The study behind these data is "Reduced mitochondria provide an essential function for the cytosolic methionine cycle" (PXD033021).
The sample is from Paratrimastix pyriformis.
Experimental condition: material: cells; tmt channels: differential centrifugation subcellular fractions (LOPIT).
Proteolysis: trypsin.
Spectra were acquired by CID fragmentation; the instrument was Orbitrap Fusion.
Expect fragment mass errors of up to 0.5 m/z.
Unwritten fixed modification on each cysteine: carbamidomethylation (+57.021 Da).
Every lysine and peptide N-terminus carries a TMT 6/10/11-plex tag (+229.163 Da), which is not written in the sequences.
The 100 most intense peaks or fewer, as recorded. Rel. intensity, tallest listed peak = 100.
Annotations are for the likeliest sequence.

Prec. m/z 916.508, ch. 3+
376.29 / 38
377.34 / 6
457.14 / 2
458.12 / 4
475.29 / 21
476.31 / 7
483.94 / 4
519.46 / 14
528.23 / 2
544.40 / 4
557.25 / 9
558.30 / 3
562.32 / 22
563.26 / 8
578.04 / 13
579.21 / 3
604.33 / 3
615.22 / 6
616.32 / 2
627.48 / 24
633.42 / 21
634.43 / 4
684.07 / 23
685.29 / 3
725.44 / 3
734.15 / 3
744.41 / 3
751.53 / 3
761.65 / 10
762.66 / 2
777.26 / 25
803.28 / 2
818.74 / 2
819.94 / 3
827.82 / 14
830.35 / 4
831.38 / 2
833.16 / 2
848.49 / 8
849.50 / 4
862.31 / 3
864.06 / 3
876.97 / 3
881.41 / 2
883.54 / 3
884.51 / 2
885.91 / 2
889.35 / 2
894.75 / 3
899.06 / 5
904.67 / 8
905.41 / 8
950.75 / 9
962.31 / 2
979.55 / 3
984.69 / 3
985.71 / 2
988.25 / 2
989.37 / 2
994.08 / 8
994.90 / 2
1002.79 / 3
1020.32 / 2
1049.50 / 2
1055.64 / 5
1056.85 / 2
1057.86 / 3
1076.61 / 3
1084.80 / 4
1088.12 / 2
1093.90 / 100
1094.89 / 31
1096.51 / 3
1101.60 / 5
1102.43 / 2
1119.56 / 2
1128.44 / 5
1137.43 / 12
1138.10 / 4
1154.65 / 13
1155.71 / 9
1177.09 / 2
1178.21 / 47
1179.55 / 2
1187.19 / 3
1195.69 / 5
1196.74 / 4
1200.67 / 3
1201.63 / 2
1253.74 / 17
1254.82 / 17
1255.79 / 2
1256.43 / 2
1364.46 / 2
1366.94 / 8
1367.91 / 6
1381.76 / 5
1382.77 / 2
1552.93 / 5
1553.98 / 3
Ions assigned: 376.29 -> y1, 475.29 -> y2, 562.32 -> y3, 633.42 -> y4, 761.65 -> y5, 848.49 -> y6, 979.55 -> y7, 1195.69 -> y9, 1381.76 -> y10, 557.25 -> b3, 725.44 -> b5, 883.54 -> b7, 984.69 -> b8, 1055.64 -> b9, 1154.65 -> b10, 578.04 -> b10^2, 1253.74 -> b11, 627.48 -> b11^2, 1366.94 -> b12, 684.07 -> b12^2, 1552.93 -> b13, 777.26 -> b13^2, 827.82 -> b14^2, 950.75 -> b16^2, 994.08 -> b17^2, 1093.90 -> b19^2, 1137.43 -> b20^2, 544.40 -> y3-H2O, 1076.61 -> y8-H2O, 377.34 -> y1 iso1, 476.31 -> y2 iso1, 558.30 -> b3 iso1, 563.26 -> y3 iso1, 634.43 -> y4 iso1, 762.66 -> y5 iso1, 849.50 -> y6 iso1, 985.71 -> b8 iso1, 1155.71 -> b10 iso1, 1196.74 -> y9 iso1, 1367.91 -> b12 iso1, 1382.77 -> y10 iso1, 1553.98 -> b13 iso1
Putative peptide: LDVPASATAVVLWTDMSQASVK, probability 99%
Modified residues: only the fixed ones | Molecular formula: C117[13C]8H205N27[15N]2O37S | Matched intensity: 65% | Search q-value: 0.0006 | Protein: Tenascin (PAPYR_951, A0ABQ8UT77) | Location: 2763-2784 | Stretches of unproven order: L1-V3, P4-A5, S6-A7